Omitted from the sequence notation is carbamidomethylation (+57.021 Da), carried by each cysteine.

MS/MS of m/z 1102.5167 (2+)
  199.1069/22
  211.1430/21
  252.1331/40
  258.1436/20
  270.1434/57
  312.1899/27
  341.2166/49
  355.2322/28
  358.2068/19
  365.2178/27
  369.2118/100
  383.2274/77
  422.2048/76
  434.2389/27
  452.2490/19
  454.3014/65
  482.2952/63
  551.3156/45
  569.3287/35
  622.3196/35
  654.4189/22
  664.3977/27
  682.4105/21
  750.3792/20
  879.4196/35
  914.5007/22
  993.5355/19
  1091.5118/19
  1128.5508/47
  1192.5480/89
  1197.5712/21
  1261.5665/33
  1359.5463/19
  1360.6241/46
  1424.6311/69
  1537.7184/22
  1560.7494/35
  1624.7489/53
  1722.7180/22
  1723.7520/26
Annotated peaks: {"y3": 422.2048, "y5": 622.3196, "y6": 750.3792, "y7": 879.4196, "y10": 1192.5480, "y11": 1359.5463, "y14": 1722.7180, "b2": 211.1430, "b3": 312.1899, "b4": 383.2274, "b5": 482.2952, "b6": 569.3287, "b7": 682.4105, "y2-NH3": 258.1436, "y3-CH4SO": 358.2068, "y10-CH4SO": 1128.5508, "y11-H3PO4": 1261.5665, "y12-H3PO4": 1424.6311, "y13-H3PO4": 1537.7184, "y14-H3PO4": 1624.7489, "b4-H2O": 365.2178, "b6-H2O": 551.3156, "b7-H2O": 664.3977, "b9-H3PO4": 914.5007, "b10-H2O": 1091.5118, "a4": 355.2322, "a5": 454.3014, "a7": 654.4189, "internal PT": 199.1069, "internal PTA-H2O": 252.1331, "internal PTA": 270.1434, "internal PTAV": 369.2118}
Leading candidate: LPTAVSLYS[Phospho]PTDEQSIM[Oxidation]QK (confident)
Modifications: phosphorylation on S9 and oxidation on M17 | Chemical formula: C92H151N22O36PS | Explained intensity: 84% | Bonds covered: 12 of 18 | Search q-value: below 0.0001 | Measured neutral mass: 2203.019 Da

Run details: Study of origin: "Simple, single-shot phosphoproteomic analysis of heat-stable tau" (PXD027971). Organisms in this study: Macaca mulatta and Rattus norvegicus. Conditions of this sample: material: dorsolateral prefrontal cortex; time: 25.3 years of age; age group: aged; extract: heat-stable fraction, TiO2 phosphopeptide enrichment. Protease used: trypsin. Spectra were acquired on Q Exactive.